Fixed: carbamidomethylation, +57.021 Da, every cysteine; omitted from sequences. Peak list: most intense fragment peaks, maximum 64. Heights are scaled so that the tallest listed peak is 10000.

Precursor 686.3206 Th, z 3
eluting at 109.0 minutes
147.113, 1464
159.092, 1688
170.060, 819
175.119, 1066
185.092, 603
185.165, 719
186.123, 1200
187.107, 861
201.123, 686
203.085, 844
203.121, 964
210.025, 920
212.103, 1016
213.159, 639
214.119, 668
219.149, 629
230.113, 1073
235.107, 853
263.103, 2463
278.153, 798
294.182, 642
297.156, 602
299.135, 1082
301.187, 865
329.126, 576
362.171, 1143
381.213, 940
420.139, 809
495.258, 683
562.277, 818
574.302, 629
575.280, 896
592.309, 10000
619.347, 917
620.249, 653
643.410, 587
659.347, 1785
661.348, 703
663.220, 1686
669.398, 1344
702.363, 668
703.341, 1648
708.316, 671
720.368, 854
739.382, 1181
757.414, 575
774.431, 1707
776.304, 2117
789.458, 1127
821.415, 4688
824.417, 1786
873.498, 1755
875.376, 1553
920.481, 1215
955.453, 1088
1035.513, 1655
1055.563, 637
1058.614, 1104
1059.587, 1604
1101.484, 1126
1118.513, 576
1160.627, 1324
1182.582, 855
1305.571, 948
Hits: {"GADCCVLVFDVTQPNSFK": "99%"}
Theoretical neutral mass: 2055.9394 Da
Share of listed intensity explained: 53%
Cleavages seen: 12 of 17
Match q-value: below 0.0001
Protein match: Rab7 (NEMVEDRAFT_v1g181611, A7RT62)
Position in protein: 80-97
Protein's organism: Nematostella vectensis
Precursor neutral mass: 2055.940 Da
Fragment ions:
ion	m/z
y5	592.309
y7	821.415
int(FD)	263.103
b7	776.304
b6	663.220
y9	1035.513
y6-NH3	703.341
b8	875.376
y1	147.113
y8	920.481
int(VFD)	362.171
int(PNS)	299.135
int(TQ)	230.113
int(PN)	212.103
y3	381.213
y5-NH3	575.280
y10	1182.582
y6	720.368
int(SF)	235.107
int(CCV)	420.139
int(VL-CO)	185.165
int(VT)	201.123
y4	495.258
y6-H2O	702.363
y2	294.182
int(VL)	213.159
y5-H2O	574.302

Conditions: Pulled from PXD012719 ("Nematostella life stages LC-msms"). This one is from Nematostella vectensis. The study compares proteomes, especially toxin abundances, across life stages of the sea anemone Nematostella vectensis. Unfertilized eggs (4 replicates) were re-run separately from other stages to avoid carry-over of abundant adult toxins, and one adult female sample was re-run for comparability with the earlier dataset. The sample was digested using trypsin. Recorded with HCD fragmentation (instrument: Q Exactive).